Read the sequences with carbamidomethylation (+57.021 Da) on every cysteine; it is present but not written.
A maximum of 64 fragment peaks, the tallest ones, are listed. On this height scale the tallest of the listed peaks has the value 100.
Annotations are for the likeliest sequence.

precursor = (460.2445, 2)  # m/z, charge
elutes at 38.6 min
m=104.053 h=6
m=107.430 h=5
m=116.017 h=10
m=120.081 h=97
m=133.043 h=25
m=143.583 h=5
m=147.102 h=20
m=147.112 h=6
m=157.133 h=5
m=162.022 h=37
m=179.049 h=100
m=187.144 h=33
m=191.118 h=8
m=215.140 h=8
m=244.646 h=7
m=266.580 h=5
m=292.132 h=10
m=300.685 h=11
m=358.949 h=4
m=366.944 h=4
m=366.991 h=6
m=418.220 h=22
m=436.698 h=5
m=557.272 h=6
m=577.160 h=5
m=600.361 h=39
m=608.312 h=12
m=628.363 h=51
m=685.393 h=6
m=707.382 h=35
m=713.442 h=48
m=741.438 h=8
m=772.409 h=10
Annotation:
179.049,y1 +C
292.132,y2 +I
772.409,y6
418.220,b3 +FNR
628.363,b5 +PI
741.438,b6 +I
600.361,a5
713.442,a6
120.081,F immonium
133.043,C(cam) immonium
Suggested sequence: FNRPIIC (good, 90%)
Modified residues: only the fixed ones
Formula: C41H66N12O10S
Calculated mass: 918.4746 Da
Share of listed intensity explained: 62%
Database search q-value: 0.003
From protein: Acetyl-coenzyme A carboxylase carboxyl transferase subunit alpha (accA, A0AAP7TAG0)
Residues: 149-155
Organism: Bacillus amyloliquefaciens
Neutral mass: 918.474 Da

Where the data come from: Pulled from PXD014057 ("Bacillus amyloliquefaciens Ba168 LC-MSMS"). Sample: Bacillus amyloliquefaciens. Experimental condition: strain: Ba168 (CGMCC 6462); material: culture supernatant proteins; medium: inorganic nitrogen medium (glucose, ammonium sulfate); time: 72 h; extract: ammonium sulfate precipitate, tryptic digest. Proteolysis: trypsin. MS used: Q Exactive.